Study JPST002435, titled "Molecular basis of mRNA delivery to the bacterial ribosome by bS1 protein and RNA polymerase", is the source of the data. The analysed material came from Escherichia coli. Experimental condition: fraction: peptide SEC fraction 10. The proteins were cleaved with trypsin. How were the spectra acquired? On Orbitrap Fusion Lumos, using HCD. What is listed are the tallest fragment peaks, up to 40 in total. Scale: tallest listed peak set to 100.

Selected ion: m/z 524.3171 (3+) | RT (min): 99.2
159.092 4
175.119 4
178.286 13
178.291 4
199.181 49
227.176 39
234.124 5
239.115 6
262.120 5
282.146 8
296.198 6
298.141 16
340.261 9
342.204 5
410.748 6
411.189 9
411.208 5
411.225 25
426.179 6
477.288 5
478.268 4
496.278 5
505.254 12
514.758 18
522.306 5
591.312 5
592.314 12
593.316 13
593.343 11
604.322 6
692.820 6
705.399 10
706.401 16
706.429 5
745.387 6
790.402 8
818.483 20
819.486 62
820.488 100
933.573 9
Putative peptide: QVSVPLAAVLAIYAR
Confidence: probable
PTMs: none; Formula: C73H123N19O19; Monoisotopic mass: 1569.9243 Da; Intensity explained: 7%; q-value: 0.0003; Source protein: Stringent starvation protein B (sspB, P0AFZ4); Species: Escherichia coli
Marked peaks: 175.119 y1, 522.306 y4, 593.343 y5, 706.429 y6, 298.141 b3-NH3